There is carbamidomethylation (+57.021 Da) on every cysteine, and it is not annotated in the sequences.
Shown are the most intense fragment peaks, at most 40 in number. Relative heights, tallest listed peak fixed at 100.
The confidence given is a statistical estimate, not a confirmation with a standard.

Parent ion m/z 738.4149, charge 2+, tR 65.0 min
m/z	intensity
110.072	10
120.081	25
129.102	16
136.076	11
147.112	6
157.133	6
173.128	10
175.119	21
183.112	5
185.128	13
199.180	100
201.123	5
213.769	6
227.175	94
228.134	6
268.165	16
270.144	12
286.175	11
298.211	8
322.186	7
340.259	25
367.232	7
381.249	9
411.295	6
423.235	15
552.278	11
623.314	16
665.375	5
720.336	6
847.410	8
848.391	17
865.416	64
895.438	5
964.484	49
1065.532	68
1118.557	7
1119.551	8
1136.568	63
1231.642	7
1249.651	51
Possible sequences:
1. LILATVQNAETFR (confidence 99%)
Monoisotopic mass: 1474.8144 Da | Precursor error: +0.6 ppm | Intensity explained: 90% | Backbone bonds with an ion: 10 of 12 | Taxon: Dreissena polymorpha | Order not fixed by the main ion series: Q7-N8
What each peak is:
110.072	10	?
120.081	25	Imm-F
129.102	16	?
136.076	11	?
147.112	6	?
157.133	6	int LA-CO
173.128	10	int TV-CO
175.119	21	y1
183.112	5	int TV-H2O
185.128	13	int LA
199.180	100	a2
201.123	5	int TV
213.769	6	?
227.175	94	b2
228.134	6	int VQ
268.165	16	int LAT-H2O
270.144	12	?
286.175	11	int LAT
298.211	8	int ILA
322.186	7	y2
340.259	25	b3
367.232	7	?
381.249	9	?
411.295	6	b4
423.235	15	y3
552.278	11	y4
623.314	16	y5
665.375	5	?
720.336	6	y6-NH3
847.410	8	y7-H2O
848.391	17	y7-NH3
865.416	64	y7
895.438	5	?
964.484	49	y8
1065.532	68	y9
1118.557	7	y10-H2O
1119.551	8	y10-NH3
1136.568	63	y10
1231.642	7	y11-H2O
1249.651	51	y11

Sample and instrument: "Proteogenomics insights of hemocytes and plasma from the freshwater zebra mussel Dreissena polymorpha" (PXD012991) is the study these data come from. Organism(s): Dreissena polymorpha. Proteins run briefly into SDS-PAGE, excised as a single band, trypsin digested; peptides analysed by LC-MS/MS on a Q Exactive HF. Proteolysis: trypsin.